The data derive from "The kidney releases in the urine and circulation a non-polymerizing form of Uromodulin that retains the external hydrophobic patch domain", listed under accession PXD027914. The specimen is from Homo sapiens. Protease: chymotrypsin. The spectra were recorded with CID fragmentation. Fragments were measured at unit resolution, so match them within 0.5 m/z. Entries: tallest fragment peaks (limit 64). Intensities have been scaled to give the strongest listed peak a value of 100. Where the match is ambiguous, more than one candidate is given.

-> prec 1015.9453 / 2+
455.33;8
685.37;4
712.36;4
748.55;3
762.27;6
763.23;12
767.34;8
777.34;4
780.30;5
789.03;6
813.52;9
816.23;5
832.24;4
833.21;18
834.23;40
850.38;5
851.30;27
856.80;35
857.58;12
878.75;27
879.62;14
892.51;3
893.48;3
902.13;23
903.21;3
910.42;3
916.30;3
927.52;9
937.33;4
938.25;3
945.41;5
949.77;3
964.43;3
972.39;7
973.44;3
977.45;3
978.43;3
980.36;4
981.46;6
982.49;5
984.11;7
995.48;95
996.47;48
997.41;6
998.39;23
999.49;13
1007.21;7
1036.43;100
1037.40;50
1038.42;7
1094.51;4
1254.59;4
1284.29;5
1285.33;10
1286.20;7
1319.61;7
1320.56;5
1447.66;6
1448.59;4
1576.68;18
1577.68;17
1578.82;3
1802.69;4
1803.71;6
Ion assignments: 455.33 is y4, 712.36 is y6, 995.48 is y9, 1094.51 is y10, 1254.59 is y11, 856.80 is y15^2, 777.34 is b7, 937.33 is b8, 1036.43 is b9, 1319.61 is b12, 1447.66 is b13, 1576.68 is b14, 1802.69 is b16, 902.13 is b16^2, 977.45 is y9-H2O, 938.25 is b8 isotope, 996.47 is y9 isotope, 1037.40 is b9 isotope, 1320.56 is b12 isotope, 1448.59 is b13 isotope, 1577.68 is b14 isotope
Peptide: TM(ox)ADRGEC(cam)VPGEQEPEPI (confidence 90%)
Matched intensity: 55%; Bond coverage: 8 of 17; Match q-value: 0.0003; Taxon: Homo sapiens; Observed mass: 2029.876 Da; Peptide ends: one end was not made by the enzyme; Order not fixed by the main ion series: T1-A3, D4-E7, P10-E12, P15-E16, P17-I18